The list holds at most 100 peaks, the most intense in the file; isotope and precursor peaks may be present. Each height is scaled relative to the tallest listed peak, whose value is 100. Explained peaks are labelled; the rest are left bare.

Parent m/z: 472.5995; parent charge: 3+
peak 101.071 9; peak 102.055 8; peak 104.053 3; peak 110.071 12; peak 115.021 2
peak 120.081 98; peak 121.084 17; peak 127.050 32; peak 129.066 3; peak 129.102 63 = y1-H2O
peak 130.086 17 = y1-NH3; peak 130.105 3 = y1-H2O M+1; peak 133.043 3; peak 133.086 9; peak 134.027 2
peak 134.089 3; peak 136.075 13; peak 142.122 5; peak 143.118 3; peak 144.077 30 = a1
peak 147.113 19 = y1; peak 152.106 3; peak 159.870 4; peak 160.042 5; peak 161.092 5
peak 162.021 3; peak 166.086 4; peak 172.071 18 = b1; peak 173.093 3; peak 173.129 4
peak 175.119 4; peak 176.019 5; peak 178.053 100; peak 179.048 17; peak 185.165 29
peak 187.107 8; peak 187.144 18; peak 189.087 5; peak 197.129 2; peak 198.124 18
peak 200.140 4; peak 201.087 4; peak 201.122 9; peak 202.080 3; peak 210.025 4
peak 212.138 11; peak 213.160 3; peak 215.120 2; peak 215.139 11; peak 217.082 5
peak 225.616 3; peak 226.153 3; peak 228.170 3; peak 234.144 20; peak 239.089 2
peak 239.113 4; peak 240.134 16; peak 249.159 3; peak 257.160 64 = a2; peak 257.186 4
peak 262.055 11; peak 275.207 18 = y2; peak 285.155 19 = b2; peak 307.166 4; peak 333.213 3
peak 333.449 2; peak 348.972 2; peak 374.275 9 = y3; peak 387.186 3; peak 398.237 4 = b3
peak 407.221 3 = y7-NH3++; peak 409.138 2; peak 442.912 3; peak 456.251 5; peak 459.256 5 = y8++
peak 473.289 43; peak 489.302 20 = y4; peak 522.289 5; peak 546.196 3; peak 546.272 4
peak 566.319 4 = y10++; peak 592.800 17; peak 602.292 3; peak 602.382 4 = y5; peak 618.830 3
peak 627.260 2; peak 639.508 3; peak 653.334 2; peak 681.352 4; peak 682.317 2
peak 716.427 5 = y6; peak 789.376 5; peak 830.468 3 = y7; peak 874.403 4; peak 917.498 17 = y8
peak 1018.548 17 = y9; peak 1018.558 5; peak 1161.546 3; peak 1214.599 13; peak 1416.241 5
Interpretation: [Carbamidomethyl]-NILTSNNIDVKK
Chance of being right: 85%
Not ruled out: none
Molecular formula: C60H106N18O21
Share of listed intensity explained: 32%
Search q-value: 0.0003
Source protein: Apolipoprotein D (APOD, P05090)
Protein positions: 165-176
Neutral mass: 1414.777 Da
Residues whose order the peaks leave open: none

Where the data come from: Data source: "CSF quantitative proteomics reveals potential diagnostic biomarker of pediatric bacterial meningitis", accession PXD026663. Sample organism: Homo sapiens. The sample: material: cerebrospinal fluid. The digesting enzyme was trypsin. The measurements were made on Q Exactive. These are deconvoluted peaks, so an ion of higher charge, the precursor included, can appear at its 1+ m/z.